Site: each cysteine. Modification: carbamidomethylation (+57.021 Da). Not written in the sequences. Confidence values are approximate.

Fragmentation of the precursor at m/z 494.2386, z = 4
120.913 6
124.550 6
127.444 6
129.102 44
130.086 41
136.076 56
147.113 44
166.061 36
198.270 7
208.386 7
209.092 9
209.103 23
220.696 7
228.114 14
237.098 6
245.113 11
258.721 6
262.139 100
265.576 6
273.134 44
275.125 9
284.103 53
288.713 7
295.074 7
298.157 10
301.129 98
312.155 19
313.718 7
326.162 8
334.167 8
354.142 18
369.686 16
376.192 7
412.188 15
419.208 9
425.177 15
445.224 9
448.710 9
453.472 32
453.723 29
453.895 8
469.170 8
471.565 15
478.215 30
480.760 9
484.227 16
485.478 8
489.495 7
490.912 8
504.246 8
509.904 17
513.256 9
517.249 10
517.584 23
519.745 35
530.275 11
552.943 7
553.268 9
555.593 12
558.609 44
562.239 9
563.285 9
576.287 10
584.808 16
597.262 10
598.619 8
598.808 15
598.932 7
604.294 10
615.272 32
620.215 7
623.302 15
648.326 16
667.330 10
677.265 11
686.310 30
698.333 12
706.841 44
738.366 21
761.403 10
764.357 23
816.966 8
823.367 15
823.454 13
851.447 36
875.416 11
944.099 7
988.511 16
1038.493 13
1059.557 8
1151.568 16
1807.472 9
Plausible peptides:
* YHHGRSSAAALHAHTDDK (prob. 0.99)
Modified residues: none
Molecular formula: C83H124N30O27
Calculated mass: 1972.9252 Da
Precursor mass error: +0.0 ppm
Backbone bonds with an ion: 12 of 17
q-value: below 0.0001
Species: Trichoplusia ni
Measured neutral mass: 1972.925 Da
What each peak is:
ion	m/z
y1	147.11
y2	262.14
y4	478.22
y5	615.27
y6	686.31
y7	823.37
y7++	412.19
y7+++	275.13
y9++	504.25
y16+++	558.61
y16++++	419.21
y17+++	604.29
y17++++	453.47
b2	301.13
b5++	326.16
b8++	448.71
b9++	484.23
b10	1038.49
b10++	519.75
b11	1151.57
b11++	576.29
b13+++	453.90
y1-H2O	129.10
y1-NH3	130.09
y2-NH3	245.11
y5-H2O	597.26
a2	273.13
int(HA)	209.10
int(HTD)	354.14
int(AHTD)	425.18
int(HTDD)	469.17
immonium Y	136.08
y17++++ 13C	453.72

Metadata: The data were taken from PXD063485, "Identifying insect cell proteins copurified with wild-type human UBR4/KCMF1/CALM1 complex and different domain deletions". The material is from Trichoplusia ni. Experimental condition: strain: High Five cells; material: purified recombinant human UBR4/KCMF1/CALM1 complex with copurified insect proteins; extract: HisTrap affinity and size-exclusion purification. Cleavage enzyme: trypsin. Setup: Orbitrap Exploris 480, HCD.